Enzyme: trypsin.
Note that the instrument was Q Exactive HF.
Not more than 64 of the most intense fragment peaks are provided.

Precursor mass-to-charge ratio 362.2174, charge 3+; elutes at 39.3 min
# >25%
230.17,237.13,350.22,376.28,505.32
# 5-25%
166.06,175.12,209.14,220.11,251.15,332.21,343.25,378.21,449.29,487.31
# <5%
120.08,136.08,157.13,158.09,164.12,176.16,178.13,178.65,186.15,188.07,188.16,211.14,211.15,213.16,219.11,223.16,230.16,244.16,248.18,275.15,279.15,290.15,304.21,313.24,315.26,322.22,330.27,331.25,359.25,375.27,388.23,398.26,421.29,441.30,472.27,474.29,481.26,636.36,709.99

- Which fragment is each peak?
  y1 at 376.28, y2 at 505.32, y3 at 636.36, b2 at 237.13, b3 at 350.22, b4 at 449.29, y1-NH3 at 359.25, y2-H2O at 487.31, y2-H2O 2+ at 244.16, b3-H2O at 332.21, a2 at 209.14, a3 at 322.22, a4 at 421.29, internal LV at 213.16, internal HL-CO at 223.16, internal HL at 251.15, internal HLVM at 481.26, cleaved tag at 230.17

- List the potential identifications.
  VHLVMEK(+229.16) - 98%

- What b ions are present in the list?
  b2, b3 and b4.